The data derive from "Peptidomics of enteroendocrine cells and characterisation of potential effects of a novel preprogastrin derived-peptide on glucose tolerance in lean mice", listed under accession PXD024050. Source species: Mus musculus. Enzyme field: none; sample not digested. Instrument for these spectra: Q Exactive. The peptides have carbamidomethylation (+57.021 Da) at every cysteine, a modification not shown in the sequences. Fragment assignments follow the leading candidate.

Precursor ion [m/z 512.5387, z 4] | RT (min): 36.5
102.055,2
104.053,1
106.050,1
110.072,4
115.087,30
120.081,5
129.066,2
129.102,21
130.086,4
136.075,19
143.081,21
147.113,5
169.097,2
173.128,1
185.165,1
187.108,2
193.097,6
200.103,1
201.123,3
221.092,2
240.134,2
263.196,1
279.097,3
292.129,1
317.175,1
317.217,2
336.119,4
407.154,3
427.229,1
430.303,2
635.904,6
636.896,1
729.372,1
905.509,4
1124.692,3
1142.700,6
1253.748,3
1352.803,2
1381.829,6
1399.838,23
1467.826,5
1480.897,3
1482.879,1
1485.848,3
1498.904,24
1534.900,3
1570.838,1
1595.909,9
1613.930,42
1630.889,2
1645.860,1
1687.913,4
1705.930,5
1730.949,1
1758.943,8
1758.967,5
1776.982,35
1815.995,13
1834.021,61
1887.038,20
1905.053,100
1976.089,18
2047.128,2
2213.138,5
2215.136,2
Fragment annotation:
mz,ion
102.055,imm. E
115.087,a2
129.066,int AG
129.102,y1-H2O
130.086,y1-NH3
136.075,imm. Y
143.081,b2
147.113,y1
193.097,int GY-CO
200.103,int AAG
221.092,int GY
279.097,int YD
292.129,int AGY
317.217,y3
336.119,int GYD
407.154,int AGYD
430.303,y4
635.904,y11²⁺
1124.692,y10-H2O
1142.700,y10
1381.829,y12-H2O
1399.838,y12
1480.897,y13-H2O
1498.904,y13
1595.909,y14-H2O
1613.930,y14
1776.982,y15
1815.995,y16-H2O
1834.021,y16
1887.038,y17-H2O
1905.053,y17
1976.089,y18
2047.128,p
Leading candidate: AAAGYDVEKNNSRIKLGLK
Match probability: 99%
Modifications: none
Elemental formula: C89H151N27O28
Bond coverage: 12 of 18
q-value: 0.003
Observed mass: 2046.126 Da